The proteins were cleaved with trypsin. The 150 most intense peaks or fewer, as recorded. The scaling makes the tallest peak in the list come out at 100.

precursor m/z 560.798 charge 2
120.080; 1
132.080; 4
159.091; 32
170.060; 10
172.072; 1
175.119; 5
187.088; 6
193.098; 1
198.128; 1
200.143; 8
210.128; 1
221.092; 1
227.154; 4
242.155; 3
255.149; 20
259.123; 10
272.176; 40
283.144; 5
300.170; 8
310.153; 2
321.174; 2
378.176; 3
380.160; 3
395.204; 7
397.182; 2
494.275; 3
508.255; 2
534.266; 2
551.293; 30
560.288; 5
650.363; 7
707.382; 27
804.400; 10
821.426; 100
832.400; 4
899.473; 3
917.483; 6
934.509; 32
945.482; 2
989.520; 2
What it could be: {"WLNGVGVGYR": 0.99}
PTMs: none; Calculated mass: 1119.5825 Da; Intensity explained: 76%; Observed mass: 1119.581 Da
Fragment assignments: 175.119 y1 +R; 395.204 y3 +GY; 494.275 y4 +V; 551.293 y5 +G; 650.363 y6 +V; 707.382 y7 +G; 821.426 y8 +N; 934.509 y9 +L; 300.170 b2 +WL; 378.176 y3-17; 534.266 y5-17; 804.400 y8-17; 917.483 y9-17; 397.182 b3-17; 272.176 a2; 172.072 int. NG; 193.098 int. GY-28; 221.092 int. GY; 159.091 W immonium